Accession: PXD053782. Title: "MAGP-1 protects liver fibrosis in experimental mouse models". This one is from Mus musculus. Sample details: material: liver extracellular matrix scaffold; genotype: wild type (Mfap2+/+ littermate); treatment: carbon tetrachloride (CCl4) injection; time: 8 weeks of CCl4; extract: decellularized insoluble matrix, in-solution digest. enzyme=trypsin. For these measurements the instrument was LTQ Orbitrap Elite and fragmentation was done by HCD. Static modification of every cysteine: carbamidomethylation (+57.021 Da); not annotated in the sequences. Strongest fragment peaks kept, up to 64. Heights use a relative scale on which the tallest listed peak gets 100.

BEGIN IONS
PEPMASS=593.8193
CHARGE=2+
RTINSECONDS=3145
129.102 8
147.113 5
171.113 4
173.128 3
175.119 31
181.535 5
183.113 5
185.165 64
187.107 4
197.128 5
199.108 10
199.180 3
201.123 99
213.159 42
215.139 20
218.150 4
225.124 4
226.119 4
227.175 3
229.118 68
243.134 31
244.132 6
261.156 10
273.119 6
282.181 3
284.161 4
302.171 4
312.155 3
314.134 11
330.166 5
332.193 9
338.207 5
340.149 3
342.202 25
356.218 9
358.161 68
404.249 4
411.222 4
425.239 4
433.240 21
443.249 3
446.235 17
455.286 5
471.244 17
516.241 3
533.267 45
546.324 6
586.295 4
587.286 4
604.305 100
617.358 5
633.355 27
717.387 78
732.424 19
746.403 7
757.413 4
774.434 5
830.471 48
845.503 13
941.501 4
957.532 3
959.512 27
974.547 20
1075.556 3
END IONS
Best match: [+27.9949]-GLDVQEISVAK (40%)
Precursor neutral mass: 1185.624 Da
Explained peaks: y1-H2O+ 129.102 | y1+ 147.113 | a2+ 171.113 | b2+ 199.108 | y2-NH3+ 201.123 | y2+ 218.150 | b3+ 314.134 | y4+ 404.249 | y7-NH3+ 757.413 | y7+ 774.434